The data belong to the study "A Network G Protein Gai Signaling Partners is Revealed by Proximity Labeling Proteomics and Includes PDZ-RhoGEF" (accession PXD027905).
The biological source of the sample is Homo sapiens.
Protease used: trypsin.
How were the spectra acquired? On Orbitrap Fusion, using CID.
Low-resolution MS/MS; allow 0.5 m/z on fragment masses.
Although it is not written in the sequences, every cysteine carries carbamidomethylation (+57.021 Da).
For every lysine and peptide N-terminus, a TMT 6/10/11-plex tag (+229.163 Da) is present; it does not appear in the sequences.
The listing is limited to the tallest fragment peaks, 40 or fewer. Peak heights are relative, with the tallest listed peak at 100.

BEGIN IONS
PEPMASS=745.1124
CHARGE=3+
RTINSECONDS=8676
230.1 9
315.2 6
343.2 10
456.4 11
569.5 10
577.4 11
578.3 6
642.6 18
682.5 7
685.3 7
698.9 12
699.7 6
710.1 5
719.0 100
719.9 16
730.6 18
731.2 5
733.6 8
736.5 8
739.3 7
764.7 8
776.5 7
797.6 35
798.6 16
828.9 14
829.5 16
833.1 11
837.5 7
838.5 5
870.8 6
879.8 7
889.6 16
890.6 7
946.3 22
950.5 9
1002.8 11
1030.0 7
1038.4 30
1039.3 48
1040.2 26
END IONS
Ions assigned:
m/z 577.4: y5
m/z 837.5: y7 +ME
m/z 950.5: y8 +L
m/z 719.0: y10^2+ +KE
m/z 776.5: y11^2+ +D
m/z 833.1: y12^2+ +L
m/z 889.6: y13^2+ +L
m/z 946.3: y14^2+ +L
m/z 343.2: b1 +L
m/z 456.4: b2 +L
m/z 569.5: b3 +L
m/z 682.5: b4 +L
m/z 797.6: b5 +D
m/z 642.6: b7^2+ +KE
m/z 698.9: b8^2+ +L
m/z 764.7: b9^2+ +M
m/z 828.9: b10^2+ +E
m/z 879.8: b11^2+ +T
m/z 710.1: y10-H2O^2+
m/z 870.8: b11-H2O^2+
m/z 739.3: precursor-H2O^3+
m/z 798.6: b5 M+1
Call: LLLLDKELMETLTSR
Reliability: high, 99%
Chemical formula: C94[13C]8H179N21[15N]2O29S | Theoretical neutral mass: 2232.3169 Da | Mass error: -0.7 ppm | Share of listed intensity explained: 59% | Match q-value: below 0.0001 | Protein: Microtubule-actin cross-linking factor 1, isoforms 1/2/3/4/5 (MACF1, Q9UPN3) | Position in protein: 1986-2000 | Taxon: Homo sapiens